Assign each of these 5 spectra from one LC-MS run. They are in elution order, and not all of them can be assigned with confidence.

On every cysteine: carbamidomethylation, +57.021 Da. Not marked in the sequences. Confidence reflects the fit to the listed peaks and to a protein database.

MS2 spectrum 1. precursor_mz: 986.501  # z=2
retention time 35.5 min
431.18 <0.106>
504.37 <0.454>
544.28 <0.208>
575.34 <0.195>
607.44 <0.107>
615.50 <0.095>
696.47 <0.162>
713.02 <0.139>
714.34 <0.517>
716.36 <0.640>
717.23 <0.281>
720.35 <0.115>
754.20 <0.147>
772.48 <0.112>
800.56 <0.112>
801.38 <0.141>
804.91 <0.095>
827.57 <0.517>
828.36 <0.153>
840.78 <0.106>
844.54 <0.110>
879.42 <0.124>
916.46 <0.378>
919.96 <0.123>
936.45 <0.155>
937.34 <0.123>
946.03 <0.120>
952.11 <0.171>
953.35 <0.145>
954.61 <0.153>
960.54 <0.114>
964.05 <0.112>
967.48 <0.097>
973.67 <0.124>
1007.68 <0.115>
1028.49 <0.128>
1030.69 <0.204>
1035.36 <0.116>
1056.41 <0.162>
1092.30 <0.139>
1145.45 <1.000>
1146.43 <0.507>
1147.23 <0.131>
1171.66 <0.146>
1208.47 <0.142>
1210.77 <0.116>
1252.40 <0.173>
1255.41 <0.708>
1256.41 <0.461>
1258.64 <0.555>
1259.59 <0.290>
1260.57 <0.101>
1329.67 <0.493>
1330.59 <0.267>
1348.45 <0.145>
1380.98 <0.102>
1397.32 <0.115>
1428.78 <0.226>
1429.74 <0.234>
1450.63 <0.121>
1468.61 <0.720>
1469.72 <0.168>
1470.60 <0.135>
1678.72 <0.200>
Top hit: DSDIIVAIN[+0.9840]NDPEAPIFK (0.75); or DSDIIVAINN[+0.9840]DPEAPIFK (0.20)
Fragment annotation for the leading candidate:
431.18 <0.106> b4
504.37 <0.454> y4
544.28 <0.208> b5
575.34 <0.195> y5
607.44 <0.107> ?
615.50 <0.095> ?
696.47 <0.162> b7-H2O
713.02 <0.139> ?
714.34 <0.517> b7
716.36 <0.640> ?
717.23 <0.281> ?
720.35 <0.115> ?
754.20 <0.147> ?
772.48 <0.112> ?
800.56 <0.112> ?
801.38 <0.141> y7
804.91 <0.095> ?
827.57 <0.517> b8
828.36 <0.153> ?
840.78 <0.106> ?
844.54 <0.110> ?
879.42 <0.124> ?
916.46 <0.378> y8
919.96 <0.123> ?
936.45 <0.155> ?
937.34 <0.123> ?
946.03 <0.120> ?
952.11 <0.171> ?
953.35 <0.145> ?
954.61 <0.153> ?
960.54 <0.114> ?
964.05 <0.112> ?
967.48 <0.097> ?
973.67 <0.124> ?
1007.68 <0.115> ?
1028.49 <0.128> ?
1030.69 <0.204> y9
1035.36 <0.116> ?
1056.41 <0.162> b10
1092.30 <0.139> ?
1145.45 <1.000> y10
1146.43 <0.507> y10 isotope
1147.23 <0.131> ?
1171.66 <0.146> b11
1208.47 <0.142> ?
1210.77 <0.116> ?
1252.40 <0.173> ?
1255.41 <0.708> ?
1256.41 <0.461> ?
1258.64 <0.555> y11
1259.59 <0.290> y11 isotope
1260.57 <0.101> ?
1329.67 <0.493> y12
1330.59 <0.267> y12 isotope
1348.45 <0.145> ?
1380.98 <0.102> ?
1397.32 <0.115> ?
1428.78 <0.226> y13
1429.74 <0.234> y13 isotope
1450.63 <0.121> b14-H2O
1468.61 <0.720> b14
1469.72 <0.168> b14 isotope
1470.60 <0.135> ?
1678.72 <0.200> b16

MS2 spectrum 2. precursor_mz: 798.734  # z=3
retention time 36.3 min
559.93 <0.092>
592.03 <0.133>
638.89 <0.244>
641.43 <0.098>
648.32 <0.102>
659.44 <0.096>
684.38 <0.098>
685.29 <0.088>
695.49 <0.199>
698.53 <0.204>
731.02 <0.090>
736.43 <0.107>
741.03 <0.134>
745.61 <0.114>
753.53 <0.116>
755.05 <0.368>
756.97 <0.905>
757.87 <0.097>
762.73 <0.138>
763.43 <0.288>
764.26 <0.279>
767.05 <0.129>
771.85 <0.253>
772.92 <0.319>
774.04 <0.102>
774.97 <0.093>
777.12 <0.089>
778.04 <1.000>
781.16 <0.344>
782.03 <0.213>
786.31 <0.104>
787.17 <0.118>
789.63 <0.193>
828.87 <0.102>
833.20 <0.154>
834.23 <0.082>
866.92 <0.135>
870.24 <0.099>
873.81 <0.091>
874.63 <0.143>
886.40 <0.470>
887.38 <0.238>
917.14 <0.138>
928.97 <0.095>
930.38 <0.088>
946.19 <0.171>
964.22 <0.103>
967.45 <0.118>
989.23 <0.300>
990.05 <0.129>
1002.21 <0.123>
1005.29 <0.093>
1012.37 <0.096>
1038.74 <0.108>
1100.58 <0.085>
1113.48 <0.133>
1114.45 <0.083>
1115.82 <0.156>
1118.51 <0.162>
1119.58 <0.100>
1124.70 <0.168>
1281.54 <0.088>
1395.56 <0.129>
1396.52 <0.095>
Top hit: IEEYLGQTAIYGGIN[+0.9840]SFYNLK (0.70); or IEEYLGQTAIYGGINSFYN[+0.9840]LK (0.25)
Fragment annotation for the leading candidate:
559.93 <0.092> b10²⁺
592.03 <0.133> ?
638.89 <0.244> y11²⁺
641.43 <0.098> b11²⁺
648.32 <0.102> b5
659.44 <0.096> ?
684.38 <0.098> y5
685.29 <0.088> ?
695.49 <0.199> y12²⁺
698.53 <0.204> b13²⁺
731.02 <0.090> y13²⁺
736.43 <0.107> ?
741.03 <0.134> ?
745.61 <0.114> ?
753.53 <0.116> ?
755.05 <0.368> b14²⁺
756.97 <0.905> ?
757.87 <0.097> ?
762.73 <0.138> ?
763.43 <0.288> ?
764.26 <0.279> ?
767.05 <0.129> ?
771.85 <0.253> ?
772.92 <0.319> ?
774.04 <0.102> ?
774.97 <0.093> ?
777.12 <0.089> ?
778.04 <1.000> ?
781.16 <0.344> y14²⁺
782.03 <0.213> ?
786.31 <0.104> ?
787.17 <0.118> ?
789.63 <0.193> ?
828.87 <0.102> ?
833.20 <0.154> ?
834.23 <0.082> ?
866.92 <0.135> ?
870.24 <0.099> ?
873.81 <0.091> y16²⁺
874.63 <0.143> ?
886.40 <0.470> y7
887.38 <0.238> y7 isotope
917.14 <0.138> ?
928.97 <0.095> ?
930.38 <0.088> y17²⁺
946.19 <0.171> ?
964.22 <0.103> ?
967.45 <0.118> ?
989.23 <0.300> ?
990.05 <0.129> ?
1002.21 <0.123> ?
1005.29 <0.093> ?
1012.37 <0.096> y18²⁺
1038.74 <0.108> ?
1100.58 <0.085> ?
1113.48 <0.133> y10
1114.45 <0.083> y10 isotope
1115.82 <0.156> ?
1118.51 <0.162> b10
1119.58 <0.100> b10 isotope
1124.70 <0.168> b20²⁺
1281.54 <0.088> b11
1395.56 <0.129> b13
1396.52 <0.095> b13 isotope

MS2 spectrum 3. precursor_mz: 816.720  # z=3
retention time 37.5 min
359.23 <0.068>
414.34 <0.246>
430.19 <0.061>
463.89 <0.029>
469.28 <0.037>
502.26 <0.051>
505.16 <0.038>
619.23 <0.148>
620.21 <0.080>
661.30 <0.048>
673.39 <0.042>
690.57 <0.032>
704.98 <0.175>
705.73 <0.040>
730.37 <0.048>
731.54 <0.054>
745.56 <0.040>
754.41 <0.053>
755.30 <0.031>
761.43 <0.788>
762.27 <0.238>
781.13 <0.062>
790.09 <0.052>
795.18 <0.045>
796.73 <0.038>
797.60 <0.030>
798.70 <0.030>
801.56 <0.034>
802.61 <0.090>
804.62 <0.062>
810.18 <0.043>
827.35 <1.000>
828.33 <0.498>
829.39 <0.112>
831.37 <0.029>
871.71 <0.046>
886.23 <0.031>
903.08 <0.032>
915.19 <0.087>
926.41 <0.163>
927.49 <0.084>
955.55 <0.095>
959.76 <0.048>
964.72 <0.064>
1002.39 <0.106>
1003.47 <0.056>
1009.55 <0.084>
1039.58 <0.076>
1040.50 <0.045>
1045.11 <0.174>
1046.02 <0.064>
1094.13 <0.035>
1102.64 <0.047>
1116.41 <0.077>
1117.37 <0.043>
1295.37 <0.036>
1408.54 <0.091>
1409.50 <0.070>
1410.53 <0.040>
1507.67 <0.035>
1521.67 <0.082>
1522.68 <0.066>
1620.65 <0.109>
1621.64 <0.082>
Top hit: FDEINPDEYDGILVPGGWAPDK as its M+1 isotope (0.99)
Formula: C112H159N25O37 | Explained intensity: 69%
Fragment annotation:
359.23 <0.068> y3
414.34 <0.246> y8²⁺
430.19 <0.061> y4
463.89 <0.029> y9²⁺
469.28 <0.037> ?
502.26 <0.051> ?
505.16 <0.038> b4
619.23 <0.148> b5
620.21 <0.080> b5 isotope
661.30 <0.048> ?
673.39 <0.042> y6
690.57 <0.032> ?
704.98 <0.175> b12²⁺
705.73 <0.040> ?
730.37 <0.048> y7
731.54 <0.054> ?
745.56 <0.040> ?
754.41 <0.053> ?
755.30 <0.031> ?
761.43 <0.788> b13²⁺
762.27 <0.238> ?
781.13 <0.062> ?
790.09 <0.052> ?
795.18 <0.045> ?
796.73 <0.038> ?
797.60 <0.030> ?
798.70 <0.030> ?
801.56 <0.034> ?
802.61 <0.090> ?
804.62 <0.062> ?
810.18 <0.043> ?
827.35 <1.000> y8
828.33 <0.498> y8 isotope
829.39 <0.112> ?
831.37 <0.029> b7
871.71 <0.046> ?
886.23 <0.031> ?
903.08 <0.032> ?
915.19 <0.087> y17²⁺
926.41 <0.163> y9
927.49 <0.084> y9 isotope
955.55 <0.095> ?
959.76 <0.048> ?
964.72 <0.064> ?
1002.39 <0.106> ?
1003.47 <0.056> ?
1009.55 <0.084> b18²⁺
1039.58 <0.076> y10
1040.50 <0.045> y10 isotope
1045.11 <0.174> b19²⁺
1046.02 <0.064> ?
1094.13 <0.035> ?
1102.64 <0.047> ?
1116.41 <0.077> ?
1117.37 <0.043> ?
1295.37 <0.036> b11
1408.54 <0.091> b12
1409.50 <0.070> b12 isotope
1410.53 <0.040> ?
1507.67 <0.035> ?
1521.67 <0.082> b13
1522.68 <0.066> b13 isotope
1620.65 <0.109> b14
1621.64 <0.082> b14 isotope

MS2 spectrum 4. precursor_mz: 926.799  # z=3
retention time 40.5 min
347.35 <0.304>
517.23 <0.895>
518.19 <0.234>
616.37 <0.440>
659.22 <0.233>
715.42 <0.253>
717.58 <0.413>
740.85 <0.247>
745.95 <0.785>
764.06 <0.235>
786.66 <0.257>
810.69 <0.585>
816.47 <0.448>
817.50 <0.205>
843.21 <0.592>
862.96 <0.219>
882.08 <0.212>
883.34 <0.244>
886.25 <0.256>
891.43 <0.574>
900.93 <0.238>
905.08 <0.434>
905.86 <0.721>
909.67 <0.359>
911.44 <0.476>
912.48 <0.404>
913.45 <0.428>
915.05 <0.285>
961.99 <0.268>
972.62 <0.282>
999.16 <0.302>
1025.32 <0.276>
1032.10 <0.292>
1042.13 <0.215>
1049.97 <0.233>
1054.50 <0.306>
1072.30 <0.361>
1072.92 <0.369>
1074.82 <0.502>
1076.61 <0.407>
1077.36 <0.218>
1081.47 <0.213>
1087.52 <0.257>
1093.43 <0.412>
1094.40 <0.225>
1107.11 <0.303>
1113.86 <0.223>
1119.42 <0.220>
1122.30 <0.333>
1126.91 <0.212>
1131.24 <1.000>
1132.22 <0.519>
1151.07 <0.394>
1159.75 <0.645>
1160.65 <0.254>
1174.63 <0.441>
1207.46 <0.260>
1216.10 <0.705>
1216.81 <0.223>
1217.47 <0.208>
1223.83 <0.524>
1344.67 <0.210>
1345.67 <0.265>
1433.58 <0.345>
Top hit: ISMPGM[+15.9949]MDTILNLGLNDETVVGLAEK as its M+1 isotope (0.75); or ISM[+15.9949]PGMMDTILNLGLNDETVVGLAEK as its M+1 isotope (0.10); or ISMPGMM[+15.9949]DTILNLGLNDETVVGLAEK as its M+1 isotope (0.05)
Fragment annotation for the leading candidate:
347.35 <0.304> y3
517.23 <0.895> y5
518.19 <0.234> y5 isotope
616.37 <0.440> y6
659.22 <0.233> ?
715.42 <0.253> y7
717.58 <0.413> b13²⁺
740.85 <0.247> ?
745.95 <0.785> b14²⁺
764.06 <0.235> ?
786.66 <0.257> y15²⁺
810.69 <0.585> ?
816.47 <0.448> y8
817.50 <0.205> y8 isotope
843.21 <0.592> y16²⁺
862.96 <0.219> ?
882.08 <0.212> ?
883.34 <0.244> ?
886.25 <0.256> ?
891.43 <0.574> ?
900.93 <0.238> ?
905.08 <0.434> ?
905.86 <0.721> ?
909.67 <0.359> ?
911.44 <0.476> ?
912.48 <0.404> ?
913.45 <0.428> ?
915.05 <0.285> ?
961.99 <0.268> ?
972.62 <0.282> b18-H2O²⁺
999.16 <0.302> ?
1025.32 <0.276> ?
1032.10 <0.292> b19²⁺
1042.13 <0.215> ?
1049.97 <0.233> ?
1054.50 <0.306> ?
1072.30 <0.361> ?
1072.92 <0.369> ?
1074.82 <0.502> ?
1076.61 <0.407> ?
1077.36 <0.218> ?
1081.47 <0.213> b20²⁺
1087.52 <0.257> ?
1093.43 <0.412> b10
1094.40 <0.225> b10 isotope
1107.11 <0.303> ?
1113.86 <0.223> ?
1119.42 <0.220> ?
1122.30 <0.333> ?
1126.91 <0.212> ?
1131.24 <1.000> b21²⁺
1132.22 <0.519> ?
1151.07 <0.394> ?
1159.75 <0.645> b22²⁺
1160.65 <0.254> ?
1174.63 <0.441> y11
1207.46 <0.260> ?
1216.10 <0.705> b23²⁺
1216.81 <0.223> ?
1217.47 <0.208> ?
1223.83 <0.524> y23²⁺
1344.67 <0.210> y13
1345.67 <0.265> ?
1433.58 <0.345> ?

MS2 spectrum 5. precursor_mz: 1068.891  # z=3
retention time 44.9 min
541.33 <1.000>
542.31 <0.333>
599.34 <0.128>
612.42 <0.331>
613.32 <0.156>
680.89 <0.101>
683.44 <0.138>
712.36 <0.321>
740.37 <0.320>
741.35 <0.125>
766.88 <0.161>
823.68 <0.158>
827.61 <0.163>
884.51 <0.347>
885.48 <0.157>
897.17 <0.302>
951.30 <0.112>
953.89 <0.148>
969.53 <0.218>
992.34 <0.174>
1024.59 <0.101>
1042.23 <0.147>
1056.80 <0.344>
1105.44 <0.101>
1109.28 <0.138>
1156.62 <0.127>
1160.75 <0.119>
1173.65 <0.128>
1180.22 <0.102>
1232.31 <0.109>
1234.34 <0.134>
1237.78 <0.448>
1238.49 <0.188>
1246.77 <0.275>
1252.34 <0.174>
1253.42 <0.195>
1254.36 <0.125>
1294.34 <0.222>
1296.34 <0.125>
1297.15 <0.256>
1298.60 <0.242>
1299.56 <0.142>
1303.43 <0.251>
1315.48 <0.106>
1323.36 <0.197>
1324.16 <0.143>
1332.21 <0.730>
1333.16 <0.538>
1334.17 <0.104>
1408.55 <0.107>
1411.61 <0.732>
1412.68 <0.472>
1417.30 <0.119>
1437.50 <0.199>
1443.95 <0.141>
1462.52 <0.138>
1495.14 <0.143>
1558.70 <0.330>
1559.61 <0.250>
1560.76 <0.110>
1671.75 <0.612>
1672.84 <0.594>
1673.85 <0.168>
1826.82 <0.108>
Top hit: DAIADLIQETDLLFITAGM[+15.9949]GGGTGSGAAPIIAK as its M+1 isotope (0.99)
Formula: C140H231N35O48S | Explained intensity: 76%
Fragment annotation:
541.33 <1.000> y5
542.31 <0.333> y5 isotope
599.34 <0.128> b6
612.42 <0.331> y6
613.32 <0.156> y6 isotope
680.89 <0.101> y16²⁺
683.44 <0.138> y7
712.36 <0.321> b7
740.37 <0.320> y8
741.35 <0.125> y8 isotope
766.88 <0.161> y18²⁺
823.68 <0.158> y19²⁺
827.61 <0.163> y9
884.51 <0.347> y10
885.48 <0.157> y10 isotope
897.17 <0.302> y20²⁺
951.30 <0.112> b18²⁺ or b9-H2O
953.89 <0.148> y21²⁺
969.53 <0.218> b9
992.34 <0.174> ?
1024.59 <0.101> b19²⁺ or y12-H2O
1042.23 <0.147> ?
1056.80 <0.344> ?
1105.44 <0.101> ?
1109.28 <0.138> ?
1156.62 <0.127> y14
1160.75 <0.119> b23²⁺
1173.65 <0.128> y25-H2O²⁺
1180.22 <0.102> b24-H2O²⁺
1232.31 <0.109> ?
1234.34 <0.134> ?
1237.78 <0.448> y26-H2O²⁺
1238.49 <0.188> ?
1246.77 <0.275> y26²⁺
1252.34 <0.174> b26-H2O²⁺
1253.42 <0.195> ?
1254.36 <0.125> ?
1294.34 <0.222> y27-H2O²⁺
1296.34 <0.125> ?
1297.15 <0.256> ?
1298.60 <0.242> b12
1299.56 <0.142> b12 isotope
1303.43 <0.251> y27²⁺ or y15
1315.48 <0.106> ?
1323.36 <0.197> b28-H2O²⁺
1324.16 <0.143> ?
1332.21 <0.730> b28²⁺
1333.16 <0.538> ?
1334.17 <0.104> ?
1408.55 <0.107> ?
1411.61 <0.732> b13
1412.68 <0.472> b13 isotope
1417.30 <0.119> y29²⁺
1437.50 <0.199> b30²⁺
1443.95 <0.141> y30-H2O²⁺
1462.52 <0.138> ?
1495.14 <0.143> ?
1558.70 <0.330> b14
1559.61 <0.250> b14 isotope
1560.76 <0.110> ?
1671.75 <0.612> b15
1672.84 <0.594> b15 isotope
1673.85 <0.168> ?
1826.82 <0.108> ?

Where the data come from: The sample material stems from Eubacterium limosum. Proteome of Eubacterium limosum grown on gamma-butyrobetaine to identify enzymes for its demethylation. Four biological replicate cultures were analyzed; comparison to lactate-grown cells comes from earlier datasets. Conditions of this sample: strain: ATCC 8486; genome: CP019962.1; material: cells; treatment: gamma-butyrobetaine as growth substrate; dose: 50 mM; medium: defined anaerobic low salt medium. The peptides come from proteins digested with trypsin. Acquired on Orbitrap Fusion. Fragments were measured at unit resolution, so match them within 0.5 m/z.